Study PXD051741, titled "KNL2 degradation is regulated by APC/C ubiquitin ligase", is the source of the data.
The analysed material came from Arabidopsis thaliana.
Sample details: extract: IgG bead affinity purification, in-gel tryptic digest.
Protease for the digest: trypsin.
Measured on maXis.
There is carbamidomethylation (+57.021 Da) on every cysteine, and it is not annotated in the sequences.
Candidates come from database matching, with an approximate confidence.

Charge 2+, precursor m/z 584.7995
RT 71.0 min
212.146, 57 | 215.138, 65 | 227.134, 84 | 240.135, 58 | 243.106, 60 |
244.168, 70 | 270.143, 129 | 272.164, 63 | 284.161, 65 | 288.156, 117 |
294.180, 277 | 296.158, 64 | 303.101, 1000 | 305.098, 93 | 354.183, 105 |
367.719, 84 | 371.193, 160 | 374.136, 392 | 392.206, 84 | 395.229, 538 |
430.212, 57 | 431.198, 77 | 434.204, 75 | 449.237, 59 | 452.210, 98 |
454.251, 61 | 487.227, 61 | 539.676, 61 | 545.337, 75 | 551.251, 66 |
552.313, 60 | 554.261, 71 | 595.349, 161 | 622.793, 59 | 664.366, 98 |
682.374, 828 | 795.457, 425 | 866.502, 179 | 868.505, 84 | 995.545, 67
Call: [+42.0106]-MEALSSLTFK
Estimated confidence: 99%
Mods: acetylation on the N-terminus
Formula: C52H85N11O17S
Theoretical neutral mass: 1167.5846 Da
Explained intensity: 70%
Cleavages seen: 7 of 9
Order not fixed by the main ion series: S6-L7, F9-K10
Annotation: [(215.138, "int. LT"), (270.143, "int. LSS-H2O"), (288.156, "int. LSS"), (294.180, "y2"), (303.101, "b2"), (374.136, "b3"), (395.229, "y3"), (449.237, "int. SLTF"), (487.227, "b4"), (595.349, "y5"), (664.366, "y6-H2O"), (682.374, "y6"), (795.457, "y7"), (866.502, "y8"), (995.545, "y9")]